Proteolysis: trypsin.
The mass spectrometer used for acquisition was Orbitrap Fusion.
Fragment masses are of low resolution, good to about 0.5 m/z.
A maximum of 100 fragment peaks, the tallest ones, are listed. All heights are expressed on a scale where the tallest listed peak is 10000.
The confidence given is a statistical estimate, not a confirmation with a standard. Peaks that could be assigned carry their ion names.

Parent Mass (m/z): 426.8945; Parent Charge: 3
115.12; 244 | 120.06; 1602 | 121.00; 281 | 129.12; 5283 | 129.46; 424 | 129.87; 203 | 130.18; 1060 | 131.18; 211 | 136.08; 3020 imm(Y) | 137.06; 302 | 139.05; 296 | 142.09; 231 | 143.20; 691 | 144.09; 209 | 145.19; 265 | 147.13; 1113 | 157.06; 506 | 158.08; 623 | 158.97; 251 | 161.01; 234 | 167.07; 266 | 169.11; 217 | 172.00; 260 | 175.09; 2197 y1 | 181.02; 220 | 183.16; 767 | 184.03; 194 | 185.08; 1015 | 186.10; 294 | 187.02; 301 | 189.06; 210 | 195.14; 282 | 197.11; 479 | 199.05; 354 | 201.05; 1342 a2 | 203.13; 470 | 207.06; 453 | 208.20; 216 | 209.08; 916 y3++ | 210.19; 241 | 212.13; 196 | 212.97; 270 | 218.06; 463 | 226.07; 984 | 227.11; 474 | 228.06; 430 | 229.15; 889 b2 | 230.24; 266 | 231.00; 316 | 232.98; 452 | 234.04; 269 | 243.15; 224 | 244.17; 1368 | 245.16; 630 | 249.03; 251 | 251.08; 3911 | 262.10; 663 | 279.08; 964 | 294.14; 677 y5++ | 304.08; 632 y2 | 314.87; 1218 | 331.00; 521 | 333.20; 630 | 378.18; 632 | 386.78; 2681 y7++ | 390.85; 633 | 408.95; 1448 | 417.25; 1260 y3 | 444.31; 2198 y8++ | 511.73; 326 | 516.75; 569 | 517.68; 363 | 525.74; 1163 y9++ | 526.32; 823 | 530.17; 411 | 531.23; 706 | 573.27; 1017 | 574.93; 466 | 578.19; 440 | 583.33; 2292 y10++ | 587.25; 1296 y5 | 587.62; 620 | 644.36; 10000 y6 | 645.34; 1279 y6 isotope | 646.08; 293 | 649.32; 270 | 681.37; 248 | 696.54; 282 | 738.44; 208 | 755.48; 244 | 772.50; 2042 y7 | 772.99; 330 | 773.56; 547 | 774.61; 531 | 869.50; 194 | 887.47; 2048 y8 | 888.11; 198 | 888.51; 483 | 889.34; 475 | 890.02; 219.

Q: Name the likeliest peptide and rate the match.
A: IDYDKGGLIER, 0.99

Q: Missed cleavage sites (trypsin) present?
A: Missed cleavage count: 1; located after K5.

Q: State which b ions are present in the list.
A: b2.

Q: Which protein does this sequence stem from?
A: Jacalin-related lectin 4 (JAL4, Q9LQ31), residues 491 to 501; it is shared, with other genes numbering 2.

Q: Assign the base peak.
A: Peak m/z 644.36 -> y6: the last 6 residues (GGLIER), charge 1+.